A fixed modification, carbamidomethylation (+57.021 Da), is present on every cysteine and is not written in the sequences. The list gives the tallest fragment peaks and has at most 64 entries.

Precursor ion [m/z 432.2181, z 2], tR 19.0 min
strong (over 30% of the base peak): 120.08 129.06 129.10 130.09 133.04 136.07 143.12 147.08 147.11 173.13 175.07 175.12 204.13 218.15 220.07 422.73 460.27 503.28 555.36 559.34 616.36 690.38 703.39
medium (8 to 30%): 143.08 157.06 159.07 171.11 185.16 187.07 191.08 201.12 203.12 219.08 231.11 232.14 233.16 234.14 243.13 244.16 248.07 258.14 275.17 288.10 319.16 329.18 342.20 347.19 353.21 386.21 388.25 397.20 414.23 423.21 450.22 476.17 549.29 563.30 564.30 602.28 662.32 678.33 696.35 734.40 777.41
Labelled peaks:
147.11	y(1)+
275.17	y(2)+
388.25	y(3)+
503.28	y(4)+
616.36	y(5)+
703.39	y(6)+
248.07	b(2)+
476.17	b(4)+
129.10	y(1)-H2O+
130.09	y(1)-NH3+
258.14	y(2)-NH3+
133.04	a(1)+
220.07	a(2)+
423.21	parent-H2O++
342.20	internal-LDL
Rank 1: CSLDLQK, probability 99%
Theoretical neutral mass: 862.4219 Da | Precursor mass error: -0.2 ppm | Bond coverage: 6 of 6 | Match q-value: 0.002 | Species: Caenorhabditis elegans | Order not shown by the fragments: none

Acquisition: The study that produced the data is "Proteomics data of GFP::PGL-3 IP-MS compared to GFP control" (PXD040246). Species: Caenorhabditis elegans. Experimental condition: material: embryos; treatment: heat stress (26 °C); extract: GFP-Trap immunoprecipitation. Protease for the digest: trypsin. MS instrument: Orbitrap Exploris 480 | fragmentation: HCD.